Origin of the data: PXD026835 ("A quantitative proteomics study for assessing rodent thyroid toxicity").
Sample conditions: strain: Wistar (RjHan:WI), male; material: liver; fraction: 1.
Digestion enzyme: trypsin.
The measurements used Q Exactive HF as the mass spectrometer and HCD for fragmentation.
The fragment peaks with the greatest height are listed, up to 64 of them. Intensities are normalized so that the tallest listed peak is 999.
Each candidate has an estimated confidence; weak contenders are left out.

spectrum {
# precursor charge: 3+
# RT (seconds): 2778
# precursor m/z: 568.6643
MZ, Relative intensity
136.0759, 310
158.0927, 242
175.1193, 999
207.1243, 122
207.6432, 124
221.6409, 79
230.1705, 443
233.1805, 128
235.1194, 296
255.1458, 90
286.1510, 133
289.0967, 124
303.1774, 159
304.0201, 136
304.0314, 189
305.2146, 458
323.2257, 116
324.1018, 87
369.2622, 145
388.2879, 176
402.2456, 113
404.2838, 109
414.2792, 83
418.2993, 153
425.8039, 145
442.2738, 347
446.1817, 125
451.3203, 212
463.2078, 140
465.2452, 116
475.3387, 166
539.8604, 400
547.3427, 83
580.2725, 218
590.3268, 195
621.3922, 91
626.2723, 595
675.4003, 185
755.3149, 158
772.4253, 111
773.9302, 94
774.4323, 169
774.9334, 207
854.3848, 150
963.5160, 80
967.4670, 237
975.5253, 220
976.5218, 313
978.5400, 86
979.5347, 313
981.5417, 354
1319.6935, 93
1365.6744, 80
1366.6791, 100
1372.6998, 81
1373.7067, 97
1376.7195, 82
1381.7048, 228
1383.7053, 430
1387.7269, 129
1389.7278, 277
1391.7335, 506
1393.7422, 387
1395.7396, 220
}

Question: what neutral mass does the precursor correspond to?
Computed: 1702.971 Da. Method: (m/z − 1.00728) × 3.

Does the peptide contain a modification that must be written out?
Yes, the peptide has a TMTpro tag on the N-terminus, a TMTpro tag on K1 and carbamidomethylation on C6.

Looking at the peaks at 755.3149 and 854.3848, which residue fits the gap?
Difference 99.0699, in line with valine (V) (residue mass 99.0684).

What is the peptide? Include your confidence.
[+304.2071]-K[+304.2071]LVEYC[+57.0215]QR (prob. 0.99)

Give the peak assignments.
{"136.0759": "Y immonium", "158.0927": "y1-NH3", "175.1193": "y1", "286.1510": "y2-NH3", "303.1774": "y2", "305.2146": "cleaved tag", "369.2622": "b1²⁺", "425.8039": "b2²⁺", "446.1817": "y3-NH3", "463.2078": "y3", "475.3387": "b3²⁺", "539.8604": "b4²⁺", "621.3922": "b5²⁺", "626.2723": "y4", "755.3149": "y5", "854.3848": "y6", "967.4670": "y7"}

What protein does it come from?
Cytosolic 10-formyltetrahydrofolate dehydrogenase (Aldh1l1, P28037), residues 757 to 764 (shared; other genes: 1).